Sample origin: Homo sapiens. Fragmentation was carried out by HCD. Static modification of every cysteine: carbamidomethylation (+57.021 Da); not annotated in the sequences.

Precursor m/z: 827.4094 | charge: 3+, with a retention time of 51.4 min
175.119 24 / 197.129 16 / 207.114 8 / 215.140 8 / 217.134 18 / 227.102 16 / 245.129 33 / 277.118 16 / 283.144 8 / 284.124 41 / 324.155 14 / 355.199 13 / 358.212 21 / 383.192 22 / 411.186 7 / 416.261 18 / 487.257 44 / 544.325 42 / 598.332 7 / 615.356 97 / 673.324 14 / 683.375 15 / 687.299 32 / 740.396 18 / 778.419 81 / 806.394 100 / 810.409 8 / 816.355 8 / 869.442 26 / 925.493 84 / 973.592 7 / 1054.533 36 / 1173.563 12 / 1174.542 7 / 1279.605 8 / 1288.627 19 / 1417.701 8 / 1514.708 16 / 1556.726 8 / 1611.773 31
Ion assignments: {"y_1 +R": 175.119, "y_3 +QL": 416.261, "y_4 +Q": 544.325, "y_5 +A": 615.356, "y_6 +Y": 778.419, "y_7 +F": 925.493, "y_8 +E": 1054.533, "y_10 +SF": 1288.627, "y_12 +PE": 1514.708, "y_13 +P": 1611.773, "y_13++": 806.394, "b_3 +GEP": 284.124, "b_4 +V": 383.192, "b_7 +PFI": 740.396, "b_8 +E": 869.442, "b_12": 1279.605, "y_5-NH3": 598.332, "a_4": 355.199, "int PV": 197.129, "int PF-CO": 217.134, "int EP": 227.102, "int PF": 245.129, "int FE": 277.118, "int EPP": 324.155, "int PFI": 358.212, "int PPES": 411.186, "int PFIE": 487.257, "int PVPFIE": 683.375, "int PPESFE": 687.299}
Best match: GEPVPFIEPPESFEFYAQQLR
ID confidence: very high, 99%
Modified residues: none; Elemental formula: C117H166N26O34; Calculated mass: 2479.2060 Da; Mass error: +0.2 ppm; Share of listed intensity explained: 90%; Bonds covered: 14 of 20; Protein: Leucine-rich PPR motif-containing protein, mitochondrial (LRPPRC, P42704); Organism: Homo sapiens; Neutral mass: 2479.206 Da